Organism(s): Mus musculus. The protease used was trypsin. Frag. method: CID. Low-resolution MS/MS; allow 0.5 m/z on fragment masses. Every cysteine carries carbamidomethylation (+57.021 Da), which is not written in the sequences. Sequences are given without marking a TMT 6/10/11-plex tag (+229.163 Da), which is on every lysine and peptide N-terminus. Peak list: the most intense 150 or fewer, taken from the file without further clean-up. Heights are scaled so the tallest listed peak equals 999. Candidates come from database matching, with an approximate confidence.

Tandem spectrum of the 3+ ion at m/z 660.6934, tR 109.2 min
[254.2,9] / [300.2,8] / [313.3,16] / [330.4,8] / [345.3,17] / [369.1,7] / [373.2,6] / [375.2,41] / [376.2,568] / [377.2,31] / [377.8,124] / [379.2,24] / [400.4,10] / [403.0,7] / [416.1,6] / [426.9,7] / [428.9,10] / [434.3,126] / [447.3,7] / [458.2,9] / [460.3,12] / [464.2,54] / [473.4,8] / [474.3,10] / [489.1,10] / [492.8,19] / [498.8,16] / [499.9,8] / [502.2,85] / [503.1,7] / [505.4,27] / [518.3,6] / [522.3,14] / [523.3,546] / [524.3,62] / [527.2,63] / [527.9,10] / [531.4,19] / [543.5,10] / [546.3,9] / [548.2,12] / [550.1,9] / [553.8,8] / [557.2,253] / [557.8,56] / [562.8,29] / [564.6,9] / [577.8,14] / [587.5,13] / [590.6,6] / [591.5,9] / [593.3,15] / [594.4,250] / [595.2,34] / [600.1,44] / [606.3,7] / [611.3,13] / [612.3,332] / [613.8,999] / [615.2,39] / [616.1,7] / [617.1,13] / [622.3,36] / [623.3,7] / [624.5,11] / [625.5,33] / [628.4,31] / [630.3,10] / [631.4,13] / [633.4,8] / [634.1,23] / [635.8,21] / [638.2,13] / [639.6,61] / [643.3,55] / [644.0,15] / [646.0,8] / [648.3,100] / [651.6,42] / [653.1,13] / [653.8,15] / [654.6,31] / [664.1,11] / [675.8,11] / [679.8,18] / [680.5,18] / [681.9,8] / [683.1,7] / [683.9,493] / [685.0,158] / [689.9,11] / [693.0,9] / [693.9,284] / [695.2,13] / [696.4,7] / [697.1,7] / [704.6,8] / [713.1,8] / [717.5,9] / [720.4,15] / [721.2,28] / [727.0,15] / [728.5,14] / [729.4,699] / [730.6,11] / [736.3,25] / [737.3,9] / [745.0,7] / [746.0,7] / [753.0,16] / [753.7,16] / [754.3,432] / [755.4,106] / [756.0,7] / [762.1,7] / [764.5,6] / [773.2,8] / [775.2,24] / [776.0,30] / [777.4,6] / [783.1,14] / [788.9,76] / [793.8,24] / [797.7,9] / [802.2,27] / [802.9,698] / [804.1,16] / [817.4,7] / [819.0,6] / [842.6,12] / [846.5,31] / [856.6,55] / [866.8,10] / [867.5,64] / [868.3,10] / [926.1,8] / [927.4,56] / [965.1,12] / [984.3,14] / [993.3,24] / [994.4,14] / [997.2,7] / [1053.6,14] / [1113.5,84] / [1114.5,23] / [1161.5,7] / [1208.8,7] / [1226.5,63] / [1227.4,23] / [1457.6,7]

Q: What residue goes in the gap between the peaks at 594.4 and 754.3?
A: Gap of 159.9 observed, consistent with residue mass 160.0 for cysteine (C) with carbamidomethylation.

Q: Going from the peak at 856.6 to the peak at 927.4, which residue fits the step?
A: Delta = 70.8; match: alanine (A) (residue mass 71.0).

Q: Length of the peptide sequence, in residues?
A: The peptide has 14 residues.

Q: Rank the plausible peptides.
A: DAPVPFAGEICAFK (very strong)

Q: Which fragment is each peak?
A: y1 = 376.2 | y2 = 523.3 | y3 = 594.4 | y4 = 754.3 | y4^2 = 377.8 | y5 = 867.5 | y5^2 = 434.3 | y7^2 = 527.2 | y8^2 = 562.8 | b4 = 612.3 | b6 = 856.6 | b7 = 927.4 | b7^2 = 464.2 | b9 = 1113.5 | b9^2 = 557.2 | b10 = 1226.5 | b10^2 = 613.8 | b11^2 = 693.9 | b12^2 = 729.4 | b13^2 = 802.9 | y2-18 = 505.4 | y4-18 = 736.3 | y1+i = 377.2 | y2+i = 524.3 | y3+i = 595.2 | y4-18+i = 737.3 | y4+i = 755.4 | y5+i = 868.3 | b9+i = 1114.5 | b10+i = 1227.4

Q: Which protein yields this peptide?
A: Calsyntenin-2 (Clstn2, Q9ER65), residues 73 to 86.

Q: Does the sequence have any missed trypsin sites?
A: None were missed.

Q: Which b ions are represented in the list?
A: b4, b6, b7, b9, b10, b11, b12 and b13.

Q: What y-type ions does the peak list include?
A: y1, y2, y3, y4, y5, y7 and y8.